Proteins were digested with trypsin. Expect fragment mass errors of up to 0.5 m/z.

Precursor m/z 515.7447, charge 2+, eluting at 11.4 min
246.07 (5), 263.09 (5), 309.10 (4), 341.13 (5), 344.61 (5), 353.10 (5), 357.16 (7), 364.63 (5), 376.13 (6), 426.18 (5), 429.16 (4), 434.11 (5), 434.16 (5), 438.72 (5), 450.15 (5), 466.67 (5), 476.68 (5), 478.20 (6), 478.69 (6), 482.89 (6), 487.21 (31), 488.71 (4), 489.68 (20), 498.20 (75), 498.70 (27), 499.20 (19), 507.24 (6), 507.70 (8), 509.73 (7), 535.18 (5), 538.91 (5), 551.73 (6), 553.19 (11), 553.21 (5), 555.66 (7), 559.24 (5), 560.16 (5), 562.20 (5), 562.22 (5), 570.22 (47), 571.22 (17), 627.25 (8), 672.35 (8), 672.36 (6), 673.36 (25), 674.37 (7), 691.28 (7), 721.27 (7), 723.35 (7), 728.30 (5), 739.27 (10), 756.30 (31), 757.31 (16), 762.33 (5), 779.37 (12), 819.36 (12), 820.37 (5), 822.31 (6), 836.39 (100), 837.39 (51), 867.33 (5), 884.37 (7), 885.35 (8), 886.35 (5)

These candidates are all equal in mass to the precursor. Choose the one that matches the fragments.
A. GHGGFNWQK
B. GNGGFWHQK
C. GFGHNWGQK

GHGGFNWQK, choice A.

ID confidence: 99%
Peak identities: b4 = 309.10, y8(2+) = 487.21, precursor-NH3(2+) = 507.70, b6-NH3 = 553.19, b6 = 570.22, b6 iso1 = 571.22, a7 = 728.30, b7-NH3 = 739.27, b7 = 756.30, b7 iso1 = 757.31, y6-NH3 = 762.33, y6 = 779.37, y7-NH3 = 819.36, y7-NH3 iso1 = 820.37, y7 = 836.39, y7 iso1 = 837.39, b8-NH3 = 867.33, b8 = 884.37